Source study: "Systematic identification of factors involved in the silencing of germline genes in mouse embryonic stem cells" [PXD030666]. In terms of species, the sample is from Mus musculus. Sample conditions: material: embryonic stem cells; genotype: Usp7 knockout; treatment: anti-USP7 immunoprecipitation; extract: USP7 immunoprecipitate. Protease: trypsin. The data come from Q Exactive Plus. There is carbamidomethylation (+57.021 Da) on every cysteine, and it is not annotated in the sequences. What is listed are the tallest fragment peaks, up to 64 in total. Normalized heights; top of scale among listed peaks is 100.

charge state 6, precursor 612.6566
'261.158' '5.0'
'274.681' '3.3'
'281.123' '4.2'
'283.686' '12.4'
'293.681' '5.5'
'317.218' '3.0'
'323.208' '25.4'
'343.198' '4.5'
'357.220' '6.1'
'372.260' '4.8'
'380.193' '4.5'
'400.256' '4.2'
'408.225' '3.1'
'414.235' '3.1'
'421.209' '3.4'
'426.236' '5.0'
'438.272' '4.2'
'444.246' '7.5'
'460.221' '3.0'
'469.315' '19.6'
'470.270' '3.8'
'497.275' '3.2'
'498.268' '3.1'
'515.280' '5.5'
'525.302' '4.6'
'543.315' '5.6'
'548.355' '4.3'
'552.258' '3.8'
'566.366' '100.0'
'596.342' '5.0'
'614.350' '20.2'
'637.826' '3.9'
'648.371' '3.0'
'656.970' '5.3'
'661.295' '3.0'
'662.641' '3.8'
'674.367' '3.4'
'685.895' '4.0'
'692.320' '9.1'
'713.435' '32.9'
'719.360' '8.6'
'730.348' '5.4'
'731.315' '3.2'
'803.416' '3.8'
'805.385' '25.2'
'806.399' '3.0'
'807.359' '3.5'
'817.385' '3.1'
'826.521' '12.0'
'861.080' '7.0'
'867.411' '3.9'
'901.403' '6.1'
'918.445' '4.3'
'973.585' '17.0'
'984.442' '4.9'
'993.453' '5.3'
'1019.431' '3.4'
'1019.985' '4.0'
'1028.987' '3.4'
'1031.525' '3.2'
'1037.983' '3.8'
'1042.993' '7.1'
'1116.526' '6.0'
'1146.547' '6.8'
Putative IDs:
1. VDKTVAPSTCSKPTCPPPELLGGPSVFIFPPKPK + a sodium ion in place of a proton (+21.982 Da) (site open) (prob. 0.40)
Precursor neutral mass: 3669.896 Da
Fragment assignments:
ion	m/z
y3	372.260
y4	469.315
y5	566.366
y5++	283.686
y6	713.435
y6++	357.220
y7	826.521
y8	973.585
y13++	685.895
b3	343.198
b4	444.246
b5	543.315
b6	614.350
b11	1146.547
b12++	637.826
b19++	1037.983
b19+++	692.320
y12-H2O++	648.371
b4-H2O	426.236
b5-H2O	525.302
b6-H2O	596.342
b19-H2O++	1028.987
internal-FI	261.158
internal-PPK	323.208
internal-KTVA	400.256
internal-FIF	408.225
internal-SKPT	414.235
internal-PSTCSK	661.295